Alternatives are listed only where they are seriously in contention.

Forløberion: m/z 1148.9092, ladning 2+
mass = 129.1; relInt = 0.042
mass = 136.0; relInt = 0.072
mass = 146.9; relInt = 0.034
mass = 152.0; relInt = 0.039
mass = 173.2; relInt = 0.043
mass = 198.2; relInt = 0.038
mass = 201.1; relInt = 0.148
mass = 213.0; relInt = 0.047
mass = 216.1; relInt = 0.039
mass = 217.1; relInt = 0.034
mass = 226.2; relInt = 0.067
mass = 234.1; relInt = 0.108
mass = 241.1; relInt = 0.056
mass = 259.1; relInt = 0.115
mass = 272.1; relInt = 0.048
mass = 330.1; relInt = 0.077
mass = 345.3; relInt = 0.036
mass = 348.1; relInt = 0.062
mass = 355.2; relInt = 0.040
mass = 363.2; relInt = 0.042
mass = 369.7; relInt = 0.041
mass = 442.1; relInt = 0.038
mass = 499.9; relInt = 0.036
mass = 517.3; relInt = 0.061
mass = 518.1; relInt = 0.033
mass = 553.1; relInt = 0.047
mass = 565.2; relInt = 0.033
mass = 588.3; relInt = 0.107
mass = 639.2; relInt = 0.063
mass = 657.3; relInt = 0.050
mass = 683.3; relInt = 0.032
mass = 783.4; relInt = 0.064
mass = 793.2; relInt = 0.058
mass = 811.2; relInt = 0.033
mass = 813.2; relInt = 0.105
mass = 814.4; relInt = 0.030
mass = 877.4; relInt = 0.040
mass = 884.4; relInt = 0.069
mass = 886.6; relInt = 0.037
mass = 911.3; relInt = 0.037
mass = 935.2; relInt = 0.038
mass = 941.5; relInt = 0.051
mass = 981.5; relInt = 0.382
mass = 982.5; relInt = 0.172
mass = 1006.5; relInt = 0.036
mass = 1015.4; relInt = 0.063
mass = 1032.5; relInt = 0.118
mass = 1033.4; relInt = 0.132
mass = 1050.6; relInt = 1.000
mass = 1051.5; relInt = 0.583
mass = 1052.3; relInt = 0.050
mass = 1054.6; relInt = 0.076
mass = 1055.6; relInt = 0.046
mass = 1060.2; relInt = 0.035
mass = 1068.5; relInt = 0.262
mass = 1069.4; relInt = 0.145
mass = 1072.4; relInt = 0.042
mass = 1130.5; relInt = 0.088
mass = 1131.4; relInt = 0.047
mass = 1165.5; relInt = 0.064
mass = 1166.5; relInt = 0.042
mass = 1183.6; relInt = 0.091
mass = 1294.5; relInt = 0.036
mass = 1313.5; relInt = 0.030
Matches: no confident match
Measured neutral mass: 2295.804 Da

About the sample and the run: The sample originates from Mus musculus. MS/MS acquired on Orbitrap Fusion Lumos. MS2 resolution: low (0.5 m/z tolerance).